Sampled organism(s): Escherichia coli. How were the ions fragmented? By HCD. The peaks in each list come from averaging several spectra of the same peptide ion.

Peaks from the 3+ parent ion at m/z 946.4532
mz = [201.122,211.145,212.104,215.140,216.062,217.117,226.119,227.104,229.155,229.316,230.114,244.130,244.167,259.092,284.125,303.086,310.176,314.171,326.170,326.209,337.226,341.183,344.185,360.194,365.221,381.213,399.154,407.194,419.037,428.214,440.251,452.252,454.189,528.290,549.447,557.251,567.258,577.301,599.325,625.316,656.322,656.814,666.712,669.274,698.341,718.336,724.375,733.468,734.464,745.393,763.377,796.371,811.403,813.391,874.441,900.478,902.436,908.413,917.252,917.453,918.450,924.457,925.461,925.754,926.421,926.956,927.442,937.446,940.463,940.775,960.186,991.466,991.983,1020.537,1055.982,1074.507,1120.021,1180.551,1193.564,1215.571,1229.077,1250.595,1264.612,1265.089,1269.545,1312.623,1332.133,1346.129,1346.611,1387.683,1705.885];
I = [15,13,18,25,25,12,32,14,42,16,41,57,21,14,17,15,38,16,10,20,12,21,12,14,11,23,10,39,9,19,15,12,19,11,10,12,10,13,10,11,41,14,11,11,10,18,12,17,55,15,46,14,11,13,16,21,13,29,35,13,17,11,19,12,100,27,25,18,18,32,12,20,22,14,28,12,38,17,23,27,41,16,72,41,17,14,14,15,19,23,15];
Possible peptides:
* RTEFLFMDRDTLPTEEEQFAAYK, 99%
Mods: none
Molecular formula: C127H189N31O41S
Share of listed intensity explained: 36%
Stretches of unproven order: R1-M7, D8-D10, T11-L12, T14-E15
Labelled peaks: 310.176: y2; 381.213: y3; 452.252: y4; 599.325: y5; 656.322: b10++; 656.814: y11++; 698.341: b11-NH3++; 763.377: b12++; 908.413: b7-NH3; 918.450: b15-NH3++; 925.461: b7; 926.956: b15++; 927.442: b15++ isotope; 940.463: parent-H2O+++; 940.775: parent-NH3+++; 991.466: b16++; 991.983: b16++ isotope; 1055.982: b17++; 1120.021: b18++; 1193.564: b19++; 1215.571: y10; 1229.077: b20++; 1264.612: b21++; 1312.623: y11; 1332.133: y22-H2O++; 1346.129: b22++; 1346.611: b22++ isotope; 1705.885: b14-H2O